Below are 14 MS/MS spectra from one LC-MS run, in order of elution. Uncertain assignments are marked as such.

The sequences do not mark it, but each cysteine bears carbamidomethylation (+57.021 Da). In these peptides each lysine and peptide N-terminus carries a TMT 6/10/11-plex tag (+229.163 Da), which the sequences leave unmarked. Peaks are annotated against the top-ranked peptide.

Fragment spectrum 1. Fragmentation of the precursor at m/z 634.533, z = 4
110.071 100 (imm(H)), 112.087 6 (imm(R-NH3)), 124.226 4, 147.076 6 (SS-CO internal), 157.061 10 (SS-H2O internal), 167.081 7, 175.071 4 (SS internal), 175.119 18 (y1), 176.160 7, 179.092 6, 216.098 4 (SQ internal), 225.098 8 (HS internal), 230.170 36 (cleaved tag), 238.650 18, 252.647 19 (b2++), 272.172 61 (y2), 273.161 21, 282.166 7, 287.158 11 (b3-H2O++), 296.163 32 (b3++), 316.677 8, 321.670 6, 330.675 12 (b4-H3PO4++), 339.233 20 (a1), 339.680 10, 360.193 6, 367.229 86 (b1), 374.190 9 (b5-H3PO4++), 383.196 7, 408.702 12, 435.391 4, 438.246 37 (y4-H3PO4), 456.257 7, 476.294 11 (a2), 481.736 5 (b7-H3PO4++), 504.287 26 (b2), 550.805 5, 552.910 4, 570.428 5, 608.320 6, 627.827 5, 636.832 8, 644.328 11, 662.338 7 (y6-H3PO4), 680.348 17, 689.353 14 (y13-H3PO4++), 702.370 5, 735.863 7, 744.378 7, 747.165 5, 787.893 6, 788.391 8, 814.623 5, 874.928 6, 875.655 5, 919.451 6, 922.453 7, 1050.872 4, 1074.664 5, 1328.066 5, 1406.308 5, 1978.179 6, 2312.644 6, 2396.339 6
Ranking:
1) HHSS[Phospho]SSQSGSSIQRHSPS[Phospho]PR: very weak
2) HHSSS[Phospho]SQSGSSIQRHSPS[Phospho]PR: very weak
3) HHSSSS[Phospho]QSGSSIQRHSPS[Phospho]PR: very weak
4) HHS[Phospho]SSSQSGSSIQRHSPS[Phospho]PR: very weak
These differ only in where the modification sits.

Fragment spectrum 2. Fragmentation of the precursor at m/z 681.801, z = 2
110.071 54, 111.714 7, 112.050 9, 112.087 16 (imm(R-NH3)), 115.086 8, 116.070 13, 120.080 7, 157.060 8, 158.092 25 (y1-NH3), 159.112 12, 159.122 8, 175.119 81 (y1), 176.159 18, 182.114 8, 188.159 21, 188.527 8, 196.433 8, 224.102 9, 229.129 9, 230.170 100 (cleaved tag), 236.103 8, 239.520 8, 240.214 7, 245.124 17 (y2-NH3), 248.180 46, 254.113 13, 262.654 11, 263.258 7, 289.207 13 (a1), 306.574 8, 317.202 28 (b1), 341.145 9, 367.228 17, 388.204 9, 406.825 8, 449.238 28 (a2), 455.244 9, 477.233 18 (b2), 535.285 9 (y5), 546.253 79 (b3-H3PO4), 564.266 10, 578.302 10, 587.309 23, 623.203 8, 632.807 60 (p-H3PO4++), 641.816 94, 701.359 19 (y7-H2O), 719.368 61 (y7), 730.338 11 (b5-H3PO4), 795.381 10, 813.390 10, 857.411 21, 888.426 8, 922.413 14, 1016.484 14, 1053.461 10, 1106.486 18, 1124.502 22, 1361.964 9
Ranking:
1) SCS[Phospho]PSSSVSR: strong

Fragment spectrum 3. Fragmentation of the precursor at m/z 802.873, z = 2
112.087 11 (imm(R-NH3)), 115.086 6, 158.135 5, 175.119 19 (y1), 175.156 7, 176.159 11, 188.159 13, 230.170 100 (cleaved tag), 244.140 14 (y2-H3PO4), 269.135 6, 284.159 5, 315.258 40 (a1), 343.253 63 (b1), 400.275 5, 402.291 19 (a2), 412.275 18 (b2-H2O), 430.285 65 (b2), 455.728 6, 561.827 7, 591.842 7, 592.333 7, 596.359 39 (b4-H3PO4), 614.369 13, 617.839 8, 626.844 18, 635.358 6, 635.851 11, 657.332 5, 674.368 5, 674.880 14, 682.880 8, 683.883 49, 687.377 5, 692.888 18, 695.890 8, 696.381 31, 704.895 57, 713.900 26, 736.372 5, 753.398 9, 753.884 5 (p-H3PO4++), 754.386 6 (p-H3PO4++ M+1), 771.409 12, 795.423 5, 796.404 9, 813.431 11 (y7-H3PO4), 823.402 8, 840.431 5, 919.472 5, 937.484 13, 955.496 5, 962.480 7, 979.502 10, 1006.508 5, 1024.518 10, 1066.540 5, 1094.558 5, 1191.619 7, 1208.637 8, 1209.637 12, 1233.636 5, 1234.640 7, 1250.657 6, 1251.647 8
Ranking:
1) LSPS[Phospho]PTSQRS[Phospho]R: weak
2) LSPSPTS[Phospho]QRS[Phospho]R: very weak
3) LSPSPT[Phospho]SQRS[Phospho]R: very weak
These differ only in where the modification sits.

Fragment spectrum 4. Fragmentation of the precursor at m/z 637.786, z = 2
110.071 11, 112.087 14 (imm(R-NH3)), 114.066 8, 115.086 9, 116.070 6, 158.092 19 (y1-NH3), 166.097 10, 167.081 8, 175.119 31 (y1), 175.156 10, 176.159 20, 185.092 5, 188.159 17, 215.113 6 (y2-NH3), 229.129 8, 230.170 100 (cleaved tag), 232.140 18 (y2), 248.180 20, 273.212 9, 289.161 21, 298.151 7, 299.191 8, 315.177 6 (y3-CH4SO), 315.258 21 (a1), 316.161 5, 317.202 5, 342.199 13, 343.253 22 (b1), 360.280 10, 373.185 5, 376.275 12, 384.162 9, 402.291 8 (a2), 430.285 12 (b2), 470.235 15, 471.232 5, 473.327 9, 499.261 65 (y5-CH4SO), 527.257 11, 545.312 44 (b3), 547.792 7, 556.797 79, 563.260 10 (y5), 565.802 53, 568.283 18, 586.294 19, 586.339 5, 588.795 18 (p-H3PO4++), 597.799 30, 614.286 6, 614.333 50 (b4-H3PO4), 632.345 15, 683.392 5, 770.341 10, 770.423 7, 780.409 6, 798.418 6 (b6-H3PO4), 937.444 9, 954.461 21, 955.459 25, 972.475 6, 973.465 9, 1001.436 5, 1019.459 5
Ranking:
1) LSDS[Phospho]PSM[Oxidation]GR: moderate
2) LSDSPS[Phospho]M[Oxidation]GR: very weak
These differ only in where the modification sits.

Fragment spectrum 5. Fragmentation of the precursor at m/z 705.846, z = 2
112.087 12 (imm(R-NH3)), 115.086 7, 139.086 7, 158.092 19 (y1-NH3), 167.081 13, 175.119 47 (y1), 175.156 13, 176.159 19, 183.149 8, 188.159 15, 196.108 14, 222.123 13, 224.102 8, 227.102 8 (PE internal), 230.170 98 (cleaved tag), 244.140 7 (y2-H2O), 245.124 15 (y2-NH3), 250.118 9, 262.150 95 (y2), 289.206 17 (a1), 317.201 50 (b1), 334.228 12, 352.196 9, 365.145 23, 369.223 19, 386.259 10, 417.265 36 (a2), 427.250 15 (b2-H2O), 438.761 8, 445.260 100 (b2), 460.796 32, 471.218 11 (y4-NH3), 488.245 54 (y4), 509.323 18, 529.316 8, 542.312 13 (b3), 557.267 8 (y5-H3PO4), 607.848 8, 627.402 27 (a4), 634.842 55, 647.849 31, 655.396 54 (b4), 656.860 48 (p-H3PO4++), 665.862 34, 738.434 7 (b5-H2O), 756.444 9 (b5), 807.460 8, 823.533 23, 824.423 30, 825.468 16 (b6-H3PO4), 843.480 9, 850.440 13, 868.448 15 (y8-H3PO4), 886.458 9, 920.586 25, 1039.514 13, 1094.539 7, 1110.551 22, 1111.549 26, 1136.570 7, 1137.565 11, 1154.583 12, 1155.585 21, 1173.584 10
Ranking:
1) SQPLTS[Phospho]PESR: very strong

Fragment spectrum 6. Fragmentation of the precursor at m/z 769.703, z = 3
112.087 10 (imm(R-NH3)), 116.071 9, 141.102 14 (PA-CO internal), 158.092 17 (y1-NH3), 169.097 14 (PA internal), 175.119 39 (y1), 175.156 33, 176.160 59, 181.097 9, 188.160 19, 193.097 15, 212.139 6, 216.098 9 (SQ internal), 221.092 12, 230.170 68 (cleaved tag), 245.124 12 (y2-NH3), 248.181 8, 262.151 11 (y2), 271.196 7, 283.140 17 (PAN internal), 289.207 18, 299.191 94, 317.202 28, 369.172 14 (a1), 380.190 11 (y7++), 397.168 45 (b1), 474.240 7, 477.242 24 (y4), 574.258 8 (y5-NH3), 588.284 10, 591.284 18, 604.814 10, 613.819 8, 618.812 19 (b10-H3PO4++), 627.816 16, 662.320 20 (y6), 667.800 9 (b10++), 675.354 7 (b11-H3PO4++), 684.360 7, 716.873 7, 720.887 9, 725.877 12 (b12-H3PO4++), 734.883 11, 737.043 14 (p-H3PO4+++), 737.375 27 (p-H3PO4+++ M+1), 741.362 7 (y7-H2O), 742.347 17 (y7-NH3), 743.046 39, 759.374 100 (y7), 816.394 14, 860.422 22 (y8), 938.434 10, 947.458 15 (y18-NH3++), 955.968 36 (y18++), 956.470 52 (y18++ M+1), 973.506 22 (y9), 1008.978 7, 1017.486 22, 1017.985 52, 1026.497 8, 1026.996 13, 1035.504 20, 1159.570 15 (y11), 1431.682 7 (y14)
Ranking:
1) S[Phospho]PPREGSQGELTPANSQSR: very strong

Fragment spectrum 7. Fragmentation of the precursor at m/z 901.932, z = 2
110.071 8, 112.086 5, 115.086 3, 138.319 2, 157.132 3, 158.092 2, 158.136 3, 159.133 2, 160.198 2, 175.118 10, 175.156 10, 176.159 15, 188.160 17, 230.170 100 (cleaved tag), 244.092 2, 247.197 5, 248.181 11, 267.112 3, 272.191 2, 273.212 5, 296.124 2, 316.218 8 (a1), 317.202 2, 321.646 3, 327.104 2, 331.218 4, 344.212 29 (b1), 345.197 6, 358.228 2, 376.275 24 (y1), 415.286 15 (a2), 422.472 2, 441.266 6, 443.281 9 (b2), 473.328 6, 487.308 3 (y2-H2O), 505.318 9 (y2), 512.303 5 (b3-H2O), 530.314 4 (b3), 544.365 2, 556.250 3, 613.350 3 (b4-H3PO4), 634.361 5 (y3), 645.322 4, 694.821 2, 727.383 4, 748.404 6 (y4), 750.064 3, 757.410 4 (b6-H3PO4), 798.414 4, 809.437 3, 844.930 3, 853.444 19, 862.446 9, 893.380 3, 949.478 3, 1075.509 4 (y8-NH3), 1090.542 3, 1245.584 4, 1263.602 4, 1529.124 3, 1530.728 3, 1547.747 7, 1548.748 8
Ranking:
1) NVST[Phospho]GSAENEEK: weak
2) NVSTGS[Phospho]AENEEK: very weak
3) NVS[Phospho]TGSAENEEK: very weak
These differ only in where the modification sits.

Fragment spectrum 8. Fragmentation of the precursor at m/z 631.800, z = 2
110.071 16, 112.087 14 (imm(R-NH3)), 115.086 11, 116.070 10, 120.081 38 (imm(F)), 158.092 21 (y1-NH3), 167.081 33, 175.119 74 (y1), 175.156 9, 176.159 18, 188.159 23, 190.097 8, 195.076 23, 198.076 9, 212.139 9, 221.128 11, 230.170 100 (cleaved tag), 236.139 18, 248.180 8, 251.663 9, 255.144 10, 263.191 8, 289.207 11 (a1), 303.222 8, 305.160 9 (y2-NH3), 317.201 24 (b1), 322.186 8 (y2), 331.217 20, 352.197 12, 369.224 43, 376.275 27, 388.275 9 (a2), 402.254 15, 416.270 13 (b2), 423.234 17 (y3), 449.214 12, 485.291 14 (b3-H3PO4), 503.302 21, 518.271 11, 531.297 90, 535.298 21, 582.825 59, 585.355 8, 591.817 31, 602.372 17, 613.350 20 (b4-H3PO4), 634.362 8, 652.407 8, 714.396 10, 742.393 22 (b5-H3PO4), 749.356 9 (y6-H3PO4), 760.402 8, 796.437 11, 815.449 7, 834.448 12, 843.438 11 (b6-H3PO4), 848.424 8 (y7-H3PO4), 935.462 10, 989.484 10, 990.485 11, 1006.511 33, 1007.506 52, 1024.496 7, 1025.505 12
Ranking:
1) SVS[Phospho]QETFR: weak
2) SVSQET[Phospho]FR: very weak
These differ only in where the modification sits.

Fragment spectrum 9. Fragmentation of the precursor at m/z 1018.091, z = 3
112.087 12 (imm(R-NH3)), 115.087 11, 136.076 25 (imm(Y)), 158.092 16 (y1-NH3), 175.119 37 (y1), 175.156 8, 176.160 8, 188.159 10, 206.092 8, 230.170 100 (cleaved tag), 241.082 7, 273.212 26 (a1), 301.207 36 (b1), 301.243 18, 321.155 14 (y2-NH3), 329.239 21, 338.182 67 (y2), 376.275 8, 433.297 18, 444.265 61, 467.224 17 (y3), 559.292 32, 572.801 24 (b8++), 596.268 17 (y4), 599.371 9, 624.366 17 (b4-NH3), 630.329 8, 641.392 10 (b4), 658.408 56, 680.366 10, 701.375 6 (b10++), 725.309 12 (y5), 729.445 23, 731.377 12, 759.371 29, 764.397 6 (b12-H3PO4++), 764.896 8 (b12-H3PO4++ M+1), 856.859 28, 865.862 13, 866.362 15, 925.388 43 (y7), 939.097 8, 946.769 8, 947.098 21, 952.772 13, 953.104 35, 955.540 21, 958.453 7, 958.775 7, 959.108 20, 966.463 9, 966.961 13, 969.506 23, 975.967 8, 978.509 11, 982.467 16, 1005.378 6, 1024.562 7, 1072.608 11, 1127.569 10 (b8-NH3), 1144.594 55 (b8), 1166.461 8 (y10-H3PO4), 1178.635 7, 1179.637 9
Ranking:
1) APSRPYQDTRGS[Phospho]YGS[Phospho]DAEEEEYR: moderate
2) APSRPYQDTRGS[Phospho]Y[Phospho]GSDAEEEEYR: very weak
3) APSRPYQDT[Phospho]RGSYGS[Phospho]DAEEEEYR: very weak
4) APSRPYQDTRGSY[Phospho]GS[Phospho]DAEEEEYR: very weak
These differ only in where the modification sits.

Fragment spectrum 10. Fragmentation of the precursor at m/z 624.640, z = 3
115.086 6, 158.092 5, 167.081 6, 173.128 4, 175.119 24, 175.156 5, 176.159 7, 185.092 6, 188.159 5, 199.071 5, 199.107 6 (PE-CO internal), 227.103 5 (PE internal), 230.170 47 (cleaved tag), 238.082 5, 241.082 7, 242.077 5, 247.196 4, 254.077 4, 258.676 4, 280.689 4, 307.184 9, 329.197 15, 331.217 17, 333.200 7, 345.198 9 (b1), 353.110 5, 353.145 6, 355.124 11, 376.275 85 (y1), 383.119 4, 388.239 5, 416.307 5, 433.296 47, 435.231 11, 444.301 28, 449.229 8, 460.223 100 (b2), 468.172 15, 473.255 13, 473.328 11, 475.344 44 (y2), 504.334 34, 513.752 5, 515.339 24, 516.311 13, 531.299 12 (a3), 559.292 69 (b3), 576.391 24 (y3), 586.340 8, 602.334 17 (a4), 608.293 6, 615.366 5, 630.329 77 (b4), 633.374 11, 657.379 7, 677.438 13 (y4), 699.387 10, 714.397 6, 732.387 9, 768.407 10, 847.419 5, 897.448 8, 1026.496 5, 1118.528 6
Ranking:
1) DDVAPES[Phospho]GDTTVK: very strong

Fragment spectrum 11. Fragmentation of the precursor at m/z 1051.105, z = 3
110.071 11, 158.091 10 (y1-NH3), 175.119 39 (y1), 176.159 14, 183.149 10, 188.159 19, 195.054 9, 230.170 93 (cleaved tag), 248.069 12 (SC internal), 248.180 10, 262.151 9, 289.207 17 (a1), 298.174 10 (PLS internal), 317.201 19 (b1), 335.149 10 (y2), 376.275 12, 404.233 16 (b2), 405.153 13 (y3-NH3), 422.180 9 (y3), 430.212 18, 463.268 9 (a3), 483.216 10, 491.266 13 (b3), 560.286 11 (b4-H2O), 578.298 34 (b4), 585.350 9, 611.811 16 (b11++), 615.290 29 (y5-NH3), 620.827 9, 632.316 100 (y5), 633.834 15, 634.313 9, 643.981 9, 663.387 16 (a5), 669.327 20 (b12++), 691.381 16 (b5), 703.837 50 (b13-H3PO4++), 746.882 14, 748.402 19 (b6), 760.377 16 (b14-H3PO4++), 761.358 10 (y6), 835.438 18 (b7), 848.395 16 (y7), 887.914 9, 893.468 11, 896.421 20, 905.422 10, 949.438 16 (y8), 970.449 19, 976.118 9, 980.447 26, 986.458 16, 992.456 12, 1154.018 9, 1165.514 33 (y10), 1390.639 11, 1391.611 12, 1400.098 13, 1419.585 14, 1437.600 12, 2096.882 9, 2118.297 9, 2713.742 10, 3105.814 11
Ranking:
1) SSSSLGSGSSRDS[Phospho]ISS[Phospho]DSETSEPLSCR: moderate
2) SSSSLGSGSSRDS[Phospho]IS[Phospho]SDSETSEPLSCR: very weak
These differ only in where the modification sits.

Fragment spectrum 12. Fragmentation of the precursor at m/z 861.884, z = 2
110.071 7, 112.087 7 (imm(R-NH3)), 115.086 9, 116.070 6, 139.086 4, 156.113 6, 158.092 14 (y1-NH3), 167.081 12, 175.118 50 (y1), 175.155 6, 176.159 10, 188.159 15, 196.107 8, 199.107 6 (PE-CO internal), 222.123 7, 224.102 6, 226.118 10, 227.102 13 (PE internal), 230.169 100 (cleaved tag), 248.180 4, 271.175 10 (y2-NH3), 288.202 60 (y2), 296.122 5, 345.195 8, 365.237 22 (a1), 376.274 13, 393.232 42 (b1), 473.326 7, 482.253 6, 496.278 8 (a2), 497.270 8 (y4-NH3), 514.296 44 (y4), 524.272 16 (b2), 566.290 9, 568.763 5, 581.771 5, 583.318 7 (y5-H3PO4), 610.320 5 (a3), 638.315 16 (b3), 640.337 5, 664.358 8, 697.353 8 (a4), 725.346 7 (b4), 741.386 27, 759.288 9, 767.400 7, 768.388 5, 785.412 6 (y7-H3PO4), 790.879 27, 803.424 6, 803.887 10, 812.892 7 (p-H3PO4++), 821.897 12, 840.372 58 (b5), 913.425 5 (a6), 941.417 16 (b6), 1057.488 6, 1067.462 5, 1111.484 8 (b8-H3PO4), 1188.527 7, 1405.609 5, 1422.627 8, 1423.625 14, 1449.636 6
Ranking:
1) YMNSDTTS[Phospho]PELR: very strong

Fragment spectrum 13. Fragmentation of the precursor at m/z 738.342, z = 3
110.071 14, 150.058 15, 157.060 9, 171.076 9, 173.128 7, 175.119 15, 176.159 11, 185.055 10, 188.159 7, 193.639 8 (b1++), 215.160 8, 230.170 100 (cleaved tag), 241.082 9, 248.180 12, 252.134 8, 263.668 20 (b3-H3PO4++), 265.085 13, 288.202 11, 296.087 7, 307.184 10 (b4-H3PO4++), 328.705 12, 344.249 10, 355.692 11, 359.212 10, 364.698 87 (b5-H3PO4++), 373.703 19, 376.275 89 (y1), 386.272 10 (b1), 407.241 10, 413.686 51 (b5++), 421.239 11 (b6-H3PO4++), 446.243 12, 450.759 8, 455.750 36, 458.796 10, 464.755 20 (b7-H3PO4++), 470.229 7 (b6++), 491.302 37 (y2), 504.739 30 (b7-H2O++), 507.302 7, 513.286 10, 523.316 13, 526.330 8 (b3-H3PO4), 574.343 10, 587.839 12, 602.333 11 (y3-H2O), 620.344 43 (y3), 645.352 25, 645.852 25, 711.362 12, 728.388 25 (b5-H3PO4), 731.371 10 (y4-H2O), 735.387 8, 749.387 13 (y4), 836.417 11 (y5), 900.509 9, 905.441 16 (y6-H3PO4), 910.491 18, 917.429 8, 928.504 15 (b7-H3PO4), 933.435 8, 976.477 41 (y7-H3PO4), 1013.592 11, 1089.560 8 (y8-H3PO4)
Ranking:
1) RAS[Phospho]SDLSIAS[Phospho]SEEDK: strong
2) RAS[Phospho]SDLSIASS[Phospho]EEDK: very weak
3) RASS[Phospho]DLSIAS[Phospho]SEEDK: very weak
These differ only in where the modification sits.

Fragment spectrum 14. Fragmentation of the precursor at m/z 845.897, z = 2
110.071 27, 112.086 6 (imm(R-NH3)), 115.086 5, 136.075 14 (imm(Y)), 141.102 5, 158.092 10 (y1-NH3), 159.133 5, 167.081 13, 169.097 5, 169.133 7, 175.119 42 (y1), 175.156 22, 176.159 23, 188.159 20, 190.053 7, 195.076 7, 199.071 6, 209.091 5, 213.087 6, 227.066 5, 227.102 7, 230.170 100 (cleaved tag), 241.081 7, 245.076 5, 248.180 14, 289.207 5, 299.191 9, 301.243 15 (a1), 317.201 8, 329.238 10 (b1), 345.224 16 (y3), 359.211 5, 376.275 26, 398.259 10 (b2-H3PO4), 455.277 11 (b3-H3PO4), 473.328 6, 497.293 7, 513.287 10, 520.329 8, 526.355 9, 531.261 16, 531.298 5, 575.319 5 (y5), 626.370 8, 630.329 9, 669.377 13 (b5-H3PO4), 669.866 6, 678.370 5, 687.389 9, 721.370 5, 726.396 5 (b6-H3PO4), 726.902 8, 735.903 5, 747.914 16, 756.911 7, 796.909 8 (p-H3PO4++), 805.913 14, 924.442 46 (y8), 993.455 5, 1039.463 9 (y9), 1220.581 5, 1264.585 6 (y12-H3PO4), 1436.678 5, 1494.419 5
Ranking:
1) VS[Phospho]GVDGYETEGIR: very strong

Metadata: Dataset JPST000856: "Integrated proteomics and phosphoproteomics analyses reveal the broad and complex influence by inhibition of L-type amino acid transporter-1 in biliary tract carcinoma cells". The sample was obtained from Homo sapiens. Conditions of this sample: strain: KKU-213; material: biliary tract cancer cells; extract: IMAC phosphopeptide enrichment. The protease used was trypsin. Measurements were performed with Q Exactive as the instrument.